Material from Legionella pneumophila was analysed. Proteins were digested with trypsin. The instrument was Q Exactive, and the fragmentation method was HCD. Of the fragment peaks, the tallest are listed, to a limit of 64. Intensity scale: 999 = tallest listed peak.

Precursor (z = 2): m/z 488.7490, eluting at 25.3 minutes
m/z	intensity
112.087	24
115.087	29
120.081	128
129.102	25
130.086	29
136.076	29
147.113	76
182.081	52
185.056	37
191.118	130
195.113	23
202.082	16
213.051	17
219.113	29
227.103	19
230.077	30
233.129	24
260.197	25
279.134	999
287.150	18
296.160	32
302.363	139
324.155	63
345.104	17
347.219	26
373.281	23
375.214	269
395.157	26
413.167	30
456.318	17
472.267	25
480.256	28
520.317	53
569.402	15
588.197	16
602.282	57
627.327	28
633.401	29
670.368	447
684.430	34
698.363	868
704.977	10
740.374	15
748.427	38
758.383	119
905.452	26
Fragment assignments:
y1 +Y: 182.081
y2 +P: 279.134
y5 +PPE: 602.282
y6 +R: 758.383
y7 +F: 905.452
b2 +AF: 219.113
b3 +R: 375.214
b4 +P: 472.267
b6 +PE: 698.363
y6-H2O: 740.374
a2: 191.118
a3: 347.219
a6: 670.368
internal PP: 195.113
internal PE: 227.103
internal PPE: 324.155
internal RPPE: 480.256
imm R-NH3: 112.087
imm F: 120.081
imm Y: 136.076
Peptide call: AFRPPEPY [high, 99%]
Chemical formula: C47H65N11O12
Error: +2.1 ppm
Intensity explained: 80%
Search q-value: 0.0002
Observed mass: 975.483 Da
Stretches of unproven order: P5-E6